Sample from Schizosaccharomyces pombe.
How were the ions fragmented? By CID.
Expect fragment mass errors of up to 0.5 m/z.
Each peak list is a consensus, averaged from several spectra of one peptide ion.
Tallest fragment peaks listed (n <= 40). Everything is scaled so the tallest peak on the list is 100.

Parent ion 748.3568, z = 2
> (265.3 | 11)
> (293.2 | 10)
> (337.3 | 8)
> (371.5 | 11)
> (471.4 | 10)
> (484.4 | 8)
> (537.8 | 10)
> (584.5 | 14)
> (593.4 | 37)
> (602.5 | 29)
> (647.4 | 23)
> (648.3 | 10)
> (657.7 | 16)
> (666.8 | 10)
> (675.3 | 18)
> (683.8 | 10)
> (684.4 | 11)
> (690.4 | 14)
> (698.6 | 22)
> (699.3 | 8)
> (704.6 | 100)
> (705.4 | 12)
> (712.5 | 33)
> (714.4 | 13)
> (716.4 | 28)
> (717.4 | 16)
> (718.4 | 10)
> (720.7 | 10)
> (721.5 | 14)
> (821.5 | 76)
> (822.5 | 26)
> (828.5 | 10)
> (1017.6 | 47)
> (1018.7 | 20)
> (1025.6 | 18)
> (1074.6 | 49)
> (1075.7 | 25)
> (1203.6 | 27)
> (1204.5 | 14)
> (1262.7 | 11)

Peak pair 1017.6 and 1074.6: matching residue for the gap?
Gap of 57.0 observed, consistent with residue mass 57.0 for glycine (G).

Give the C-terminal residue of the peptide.
Lysine [K].

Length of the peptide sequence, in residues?
Number of residues: 13.

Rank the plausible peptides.
YEEGPVSSYIHSK [firm]

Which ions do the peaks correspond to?
265.3 = a2, 293.2 = b2, 484.4 = y4, 537.8 = y10 2+, 593.4 = y11-H2O 2+, 602.5 = y11 2+, 647.4 = y5, 648.3 = y5 isotope, 675.3 = b6, 716.4 = y6-H2O, 821.5 = y7, 822.5 = y7 isotope, 1017.6 = y9, 1018.7 = y9 isotope, 1074.6 = y10, 1075.7 = y10 isotope, 1203.6 = y11, 1204.5 = y11 isotope, 1262.7 = b11

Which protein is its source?
Uncharacterized FAD-binding protein C17H9.12c (SPAC17H9.12c, O13809), residues 110 to 122.

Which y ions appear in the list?
y4, y5, y7, y9, y10 and y11.

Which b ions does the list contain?
b2, b6 and b11.